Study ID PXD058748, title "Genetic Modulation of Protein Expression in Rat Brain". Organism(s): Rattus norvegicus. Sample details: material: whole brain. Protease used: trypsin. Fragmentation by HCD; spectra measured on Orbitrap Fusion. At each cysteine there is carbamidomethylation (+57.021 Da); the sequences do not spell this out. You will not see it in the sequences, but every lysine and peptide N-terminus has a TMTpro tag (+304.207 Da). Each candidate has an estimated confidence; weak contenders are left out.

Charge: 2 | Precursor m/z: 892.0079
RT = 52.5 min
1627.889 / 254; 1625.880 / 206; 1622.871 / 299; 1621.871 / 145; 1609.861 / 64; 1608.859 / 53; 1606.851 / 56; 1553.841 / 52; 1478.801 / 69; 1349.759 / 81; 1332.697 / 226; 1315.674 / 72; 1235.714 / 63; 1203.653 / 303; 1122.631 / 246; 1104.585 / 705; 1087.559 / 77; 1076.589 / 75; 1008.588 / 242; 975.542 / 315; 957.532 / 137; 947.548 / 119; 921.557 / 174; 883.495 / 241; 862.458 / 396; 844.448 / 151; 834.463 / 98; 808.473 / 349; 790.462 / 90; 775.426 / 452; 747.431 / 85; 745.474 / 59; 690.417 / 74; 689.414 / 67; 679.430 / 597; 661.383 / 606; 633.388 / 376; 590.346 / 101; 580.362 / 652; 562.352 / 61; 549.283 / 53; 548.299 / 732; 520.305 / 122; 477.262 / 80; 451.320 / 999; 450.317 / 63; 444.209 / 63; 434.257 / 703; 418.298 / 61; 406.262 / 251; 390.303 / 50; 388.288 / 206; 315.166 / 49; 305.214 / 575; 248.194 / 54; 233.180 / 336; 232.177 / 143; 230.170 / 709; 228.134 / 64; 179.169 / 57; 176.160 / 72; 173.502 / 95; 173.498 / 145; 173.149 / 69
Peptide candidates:
1) ENINSLEVEK (very strong, 99%)
PTMs: only the fixed ones
Precursor error: -0.4 ppm
Share of listed intensity explained: 74%
Backbone bonds with an ion: 9 of 9
Protein: Pinin (Pnn, D3ZAY8)
Position in protein: 446-455
Species: Rattus norvegicus
Measured neutral mass: 1782.001 Da
Matched peaks: 451.320: y1 | 548.299: b2 | 1104.585: b7 | 434.257: b1 | 580.362: y2 | 661.383: b3 | 679.430: y3 | 305.214: intact tag | 775.426: b4 | 862.458: b5 | 633.388: a3 | 808.473: y4 | 975.542: b6 | 1203.653: b8 | 406.262: a1 | 1122.631: y7 | 1008.588: y6 | 883.495: precursor-NH3++ | 1332.697: b9 | 921.557: y5 | 844.448: b5-H2O | 957.532: b6-H2O | 520.305: a2 | 947.548: a6 | 834.463: a5 | 790.462: y4-H2O | 747.431: a4 | 1349.759: y9 | 1087.559: b7-NH3 | 1076.589: a7 | 1315.674: b9-NH3 | 228.134: internal-NI | 444.209: internal-NSLE | 1235.714: y8 | 562.352: y2-H2O | 315.166: internal-INS